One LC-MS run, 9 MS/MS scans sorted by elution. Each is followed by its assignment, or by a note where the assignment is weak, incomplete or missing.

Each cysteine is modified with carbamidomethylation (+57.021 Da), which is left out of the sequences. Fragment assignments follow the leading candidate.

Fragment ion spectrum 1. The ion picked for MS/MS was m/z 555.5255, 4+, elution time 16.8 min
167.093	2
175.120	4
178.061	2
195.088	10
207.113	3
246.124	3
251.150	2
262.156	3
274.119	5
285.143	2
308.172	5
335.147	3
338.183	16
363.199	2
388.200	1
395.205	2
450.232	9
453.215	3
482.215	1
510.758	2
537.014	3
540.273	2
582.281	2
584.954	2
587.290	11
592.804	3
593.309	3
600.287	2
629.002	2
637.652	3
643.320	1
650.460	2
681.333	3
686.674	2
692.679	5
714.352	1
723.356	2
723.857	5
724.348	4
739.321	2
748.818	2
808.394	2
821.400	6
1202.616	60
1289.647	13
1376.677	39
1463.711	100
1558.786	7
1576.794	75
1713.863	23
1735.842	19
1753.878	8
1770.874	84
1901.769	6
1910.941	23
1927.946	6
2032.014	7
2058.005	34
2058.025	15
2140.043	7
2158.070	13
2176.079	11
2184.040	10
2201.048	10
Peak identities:
175.120	y1
363.199	y3
450.232	y4
587.290	y5
724.348	y6
821.400	y7
1202.616	y10
1289.647	y11
1376.677	y12
1463.711	y13
1576.794	y14
1713.863	y15
1770.874	y16
285.143	y5-H2O 2+
592.804	y10-H2O 2+
723.356	y13-H2O 2+
1558.786	y14-H2O
274.119	b3-H2O
167.093	internal-GH-CO
195.088	internal-GH
251.150	internal-HL
308.172	internal-GHL
338.183	internal-HLS
395.205	internal-GHLS
593.309	y10-H2O 2+ iso1
723.857	y13-H2O 2+ iso1
Candidates:
- GSFRGHLSSSPQRPHHSSTR at M+1 (90%)

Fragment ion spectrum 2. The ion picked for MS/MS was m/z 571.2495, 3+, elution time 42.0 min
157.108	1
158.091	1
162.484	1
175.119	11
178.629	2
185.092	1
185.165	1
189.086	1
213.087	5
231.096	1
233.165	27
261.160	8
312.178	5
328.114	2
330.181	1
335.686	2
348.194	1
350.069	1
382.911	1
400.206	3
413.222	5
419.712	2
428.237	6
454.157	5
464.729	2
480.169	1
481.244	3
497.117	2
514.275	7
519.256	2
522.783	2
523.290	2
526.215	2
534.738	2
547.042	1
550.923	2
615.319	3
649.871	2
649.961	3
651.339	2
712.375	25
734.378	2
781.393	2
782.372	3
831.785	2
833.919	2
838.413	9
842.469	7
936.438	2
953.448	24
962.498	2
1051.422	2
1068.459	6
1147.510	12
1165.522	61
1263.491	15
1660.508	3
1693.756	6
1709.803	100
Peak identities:
175.119	y1
312.178	y2
413.222	y3
514.275	y4
615.319	y5
712.375	y6
400.206	y7 2+
261.160	b2
348.194	b3
157.108	y1-H2O
158.091	y1-NH3
781.393	y7-H2O
782.372	y7-NH3
838.413	y8-H2O
419.712	y8-H2O 2+
953.448	y9-H2O
1068.459	y10-H2O
534.738	y10-H2O 2+
1165.522	y11-H2O
330.181	b3-H2O
233.165	a2
185.092	internal-SP
213.087	internal-PD
328.114	internal-PDN(deam)
Candidates:
- LFST(ph)PDN(deam)GSPTTTHR (90%)

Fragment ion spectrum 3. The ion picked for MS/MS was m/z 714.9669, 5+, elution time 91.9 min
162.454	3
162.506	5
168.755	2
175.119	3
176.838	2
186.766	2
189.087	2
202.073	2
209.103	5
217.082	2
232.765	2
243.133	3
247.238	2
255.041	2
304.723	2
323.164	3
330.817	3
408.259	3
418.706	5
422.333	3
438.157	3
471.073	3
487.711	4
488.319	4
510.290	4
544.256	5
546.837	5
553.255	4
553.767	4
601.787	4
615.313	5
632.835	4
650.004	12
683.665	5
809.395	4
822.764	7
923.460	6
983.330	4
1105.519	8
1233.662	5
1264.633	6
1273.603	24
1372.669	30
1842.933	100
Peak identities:
175.119	y1
488.319	y4
1264.633	y11
632.835	y11 2+
1842.933	y16
209.103	b2
323.164	b6 2+
1105.519	b10
553.255	b10 2+
601.787	b11 2+
1273.603	b12
1372.669	b13
487.711	b9-H2O 2+
544.256	b10-H2O 2+
189.087	internal-ES-CO
217.082	internal-ES
243.133	internal-LE
510.290	internal-PAVLE
Candidates:
- HAIDAHMESIPAVLEIPSKEHPYDASKDSILR at M+1 (90%)

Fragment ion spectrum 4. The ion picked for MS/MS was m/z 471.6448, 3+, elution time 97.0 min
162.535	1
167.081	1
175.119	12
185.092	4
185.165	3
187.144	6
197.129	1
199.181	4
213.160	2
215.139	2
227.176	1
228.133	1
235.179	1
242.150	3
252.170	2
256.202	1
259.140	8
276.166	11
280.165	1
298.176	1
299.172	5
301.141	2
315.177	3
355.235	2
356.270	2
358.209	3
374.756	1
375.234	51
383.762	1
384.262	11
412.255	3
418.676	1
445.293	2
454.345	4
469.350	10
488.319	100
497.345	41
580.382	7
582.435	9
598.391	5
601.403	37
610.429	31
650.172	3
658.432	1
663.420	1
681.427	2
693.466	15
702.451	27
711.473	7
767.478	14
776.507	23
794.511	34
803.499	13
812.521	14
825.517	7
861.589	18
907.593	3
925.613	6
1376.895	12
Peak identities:
175.119	y1
276.166	y2
375.234	y3
488.319	y4
601.403	y5
702.451	y6
803.499	y7
256.202	b2
384.262	b4
497.345	b5
610.429	b6
711.473	b7
812.521	b8
925.613	b9
259.140	y2-NH3
358.209	y3-NH3
693.466	b7-H2O
794.511	b8-H2O
907.593	b9-H2O
469.350	a5
582.435	a6
185.165	internal-LV-CO
187.144	internal-LT-CO
197.129	internal-LT-H2O
199.181	internal-IL-CO
213.160	internal-LV
215.139	internal-LT
227.176	internal-IL
242.150	internal-GAI
355.235	internal-GAIL
Candidates:
- LK(me)GAILTTLLVTR (85%)

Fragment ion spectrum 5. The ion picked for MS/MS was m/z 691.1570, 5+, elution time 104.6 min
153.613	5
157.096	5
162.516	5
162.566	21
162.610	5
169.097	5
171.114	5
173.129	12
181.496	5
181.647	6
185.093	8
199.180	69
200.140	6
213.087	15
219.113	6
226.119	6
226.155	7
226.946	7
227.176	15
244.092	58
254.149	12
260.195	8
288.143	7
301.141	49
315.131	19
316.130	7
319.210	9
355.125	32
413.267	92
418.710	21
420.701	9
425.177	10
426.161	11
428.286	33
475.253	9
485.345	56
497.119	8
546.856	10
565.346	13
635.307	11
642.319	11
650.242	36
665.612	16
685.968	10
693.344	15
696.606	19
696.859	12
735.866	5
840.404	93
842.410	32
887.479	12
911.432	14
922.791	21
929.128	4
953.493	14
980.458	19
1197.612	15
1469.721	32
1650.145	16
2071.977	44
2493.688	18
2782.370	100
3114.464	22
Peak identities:
260.195	y2
428.286	y4
565.346	y5
840.404	y7
420.701	y7 2+
953.493	y8
911.432	y16 2+
2071.977	y18
2782.370	y25
227.176	b2
1197.612	y21-H2O 2+
199.180	a2
226.119	internal-GAP
244.092	internal-DAG
315.131	internal-QDA
Candidates:
- LLQDAGAPDGTLNIIHGQHDAVNFICDHPAIK at M+1 (65%)
- LLQDAGAPDGTLNIIHGQHDAVN(deam)FICDHPAIK (20%)

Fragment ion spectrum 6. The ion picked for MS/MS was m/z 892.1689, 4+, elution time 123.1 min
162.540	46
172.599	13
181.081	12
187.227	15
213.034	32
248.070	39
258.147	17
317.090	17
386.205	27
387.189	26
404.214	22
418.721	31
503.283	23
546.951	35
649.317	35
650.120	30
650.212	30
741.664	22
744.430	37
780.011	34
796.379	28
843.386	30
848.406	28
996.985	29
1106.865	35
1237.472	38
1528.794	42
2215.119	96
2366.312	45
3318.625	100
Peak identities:
404.214	y3
503.283	y4
744.430	y6
2215.119	y18
248.070	b2
1237.472	b10
258.147	y2-H2O
386.205	y3-H2O
387.189	y3-NH3
Candidates:
- SCCDYSLHVDIPHWHEGVKEELEQLVQEK at M+1 (90%)

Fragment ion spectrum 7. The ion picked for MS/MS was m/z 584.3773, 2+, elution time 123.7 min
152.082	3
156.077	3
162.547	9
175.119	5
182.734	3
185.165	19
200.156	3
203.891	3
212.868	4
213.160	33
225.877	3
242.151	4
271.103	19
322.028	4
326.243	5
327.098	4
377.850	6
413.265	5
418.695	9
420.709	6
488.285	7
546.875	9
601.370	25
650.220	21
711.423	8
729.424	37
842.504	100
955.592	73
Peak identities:
175.119	y1
488.285	y4
601.370	y5
729.424	y6
842.504	y7
955.592	y8
213.160	b2
326.243	b3
711.423	y6-H2O
185.165	a2
242.151	internal-LQ
Candidates:
- VLLLQLE(me)GLR (85%)

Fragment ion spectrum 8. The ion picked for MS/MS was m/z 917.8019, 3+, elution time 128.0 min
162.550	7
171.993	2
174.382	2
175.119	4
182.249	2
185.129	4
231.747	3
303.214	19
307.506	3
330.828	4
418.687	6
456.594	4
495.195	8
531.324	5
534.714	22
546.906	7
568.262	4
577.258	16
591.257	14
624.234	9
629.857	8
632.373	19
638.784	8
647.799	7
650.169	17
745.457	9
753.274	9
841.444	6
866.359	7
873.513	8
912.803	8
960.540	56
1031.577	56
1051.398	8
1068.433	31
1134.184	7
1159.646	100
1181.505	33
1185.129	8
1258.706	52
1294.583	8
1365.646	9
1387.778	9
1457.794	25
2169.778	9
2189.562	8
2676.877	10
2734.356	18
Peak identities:
175.119	y1
303.214	y2
531.324	y4
632.373	y5
745.457	y6
873.513	y7
960.540	y8
1031.577	y9
1159.646	y10
1258.706	y11
629.857	y11 2+
1457.794	y13
841.444	y22 3+
495.195	b4
624.234	b5
753.274	b6
866.359	b7
1068.433	b9
534.714	b9 2+
1181.505	b10
591.257	b10 2+
1294.583	b11
647.799	b11 2+
1365.646	b12
1051.398	b9-NH3
638.784	b11-H2O 2+
185.129	internal-LA
Candidates:
- N(deam)NHQEEISDLLAQVQASQITVEKR (45%)
- NN(deam)HQEEISDLLAQVQASQITVEKR (45%)
- NNHQ(deam)EEISDLLAQVQASQITVEKR (5%)

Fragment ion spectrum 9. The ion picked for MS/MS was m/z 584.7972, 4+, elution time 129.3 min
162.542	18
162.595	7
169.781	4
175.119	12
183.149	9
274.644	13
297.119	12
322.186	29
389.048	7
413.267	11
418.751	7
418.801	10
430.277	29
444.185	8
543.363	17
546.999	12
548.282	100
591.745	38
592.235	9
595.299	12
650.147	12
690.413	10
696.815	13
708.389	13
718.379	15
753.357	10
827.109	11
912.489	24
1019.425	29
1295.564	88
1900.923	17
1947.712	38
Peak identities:
175.119	y1
322.186	y2
548.282	y4
274.644	y4 2+
718.379	y6
1019.425	b9
591.745	b10 2+
1295.564	b11
696.815	b12 2+
753.357	b13 2+
Candidates:
- ADDHSLNHEYLPILGLPEFR (90%)

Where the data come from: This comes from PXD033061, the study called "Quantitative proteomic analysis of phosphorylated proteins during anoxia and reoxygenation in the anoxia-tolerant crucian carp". The biological source of the sample is Carassius carassius. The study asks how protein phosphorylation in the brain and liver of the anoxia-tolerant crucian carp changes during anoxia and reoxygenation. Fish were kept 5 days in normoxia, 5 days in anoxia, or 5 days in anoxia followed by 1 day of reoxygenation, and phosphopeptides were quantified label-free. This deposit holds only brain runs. Brain tissue lysed, acetone-precipitated, reduced, alkylated and trypsin-digested; phosphopeptides enriched on TiO2; nano-LC C18 50 cm, 180 min gradient; Q Exactive data-dependent top-10 HCD, label-free quantitation. Conditions of this sample: material: brain; extract: phosphopeptides (TiO2 enrichment). Cleavage enzyme: trypsin. Acquired on Q Exactive.